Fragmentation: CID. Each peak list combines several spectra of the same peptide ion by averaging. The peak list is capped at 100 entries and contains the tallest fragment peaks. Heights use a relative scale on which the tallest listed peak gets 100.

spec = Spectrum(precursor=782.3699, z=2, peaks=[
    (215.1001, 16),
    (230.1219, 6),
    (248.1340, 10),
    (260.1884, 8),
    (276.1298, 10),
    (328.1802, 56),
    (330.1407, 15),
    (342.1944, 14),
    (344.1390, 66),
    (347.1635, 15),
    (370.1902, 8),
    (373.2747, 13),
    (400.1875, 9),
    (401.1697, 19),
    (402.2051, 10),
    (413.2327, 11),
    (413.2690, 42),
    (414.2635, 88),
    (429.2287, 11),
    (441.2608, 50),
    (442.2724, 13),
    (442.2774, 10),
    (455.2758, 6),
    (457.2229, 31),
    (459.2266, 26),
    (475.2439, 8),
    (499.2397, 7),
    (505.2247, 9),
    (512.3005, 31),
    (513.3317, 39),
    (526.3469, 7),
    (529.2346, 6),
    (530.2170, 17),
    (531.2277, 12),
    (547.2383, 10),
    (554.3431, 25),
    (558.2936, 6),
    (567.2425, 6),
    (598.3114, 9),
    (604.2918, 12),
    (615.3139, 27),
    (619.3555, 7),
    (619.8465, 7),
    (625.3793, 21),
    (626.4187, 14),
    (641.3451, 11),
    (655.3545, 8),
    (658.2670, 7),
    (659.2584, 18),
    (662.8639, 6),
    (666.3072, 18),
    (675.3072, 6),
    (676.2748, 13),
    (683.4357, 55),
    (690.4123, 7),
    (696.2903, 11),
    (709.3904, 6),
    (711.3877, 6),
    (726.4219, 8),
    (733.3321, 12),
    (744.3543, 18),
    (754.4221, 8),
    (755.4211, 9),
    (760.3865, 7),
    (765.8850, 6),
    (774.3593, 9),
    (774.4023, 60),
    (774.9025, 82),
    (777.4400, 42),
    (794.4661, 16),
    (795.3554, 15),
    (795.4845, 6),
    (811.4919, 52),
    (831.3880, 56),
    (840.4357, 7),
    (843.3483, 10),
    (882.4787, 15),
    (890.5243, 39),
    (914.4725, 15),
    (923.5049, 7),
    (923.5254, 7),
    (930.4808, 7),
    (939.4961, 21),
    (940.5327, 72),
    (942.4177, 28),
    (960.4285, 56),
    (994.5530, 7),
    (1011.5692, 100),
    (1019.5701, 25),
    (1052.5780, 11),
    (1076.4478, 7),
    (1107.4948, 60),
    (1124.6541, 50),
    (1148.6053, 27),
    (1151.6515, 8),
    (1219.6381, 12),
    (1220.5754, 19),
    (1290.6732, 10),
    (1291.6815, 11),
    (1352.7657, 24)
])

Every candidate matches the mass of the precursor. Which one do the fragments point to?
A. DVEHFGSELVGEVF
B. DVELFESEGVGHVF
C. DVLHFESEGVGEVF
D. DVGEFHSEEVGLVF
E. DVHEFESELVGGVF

B = DVELFESEGVGHVF. Matching b and y ions: 4 for A, 15 for B, 3 for C, 3 for D and 2 for E.

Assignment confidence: firm, 99%
Matched peaks:
y3	402.2051
y4	459.2266
y5	558.2936
y6	615.3139
y7	744.3543
y8	831.3880
y9	960.4285
y10	1107.4948
y11	1220.5754
y12++	675.3072
b2	215.1001
b3	344.1390
b4	457.2229
b5	604.2918
b6	733.3321
y9-H2O	942.4177
y12-H2O++	666.3072
a4	429.2287
VEL internal	342.1944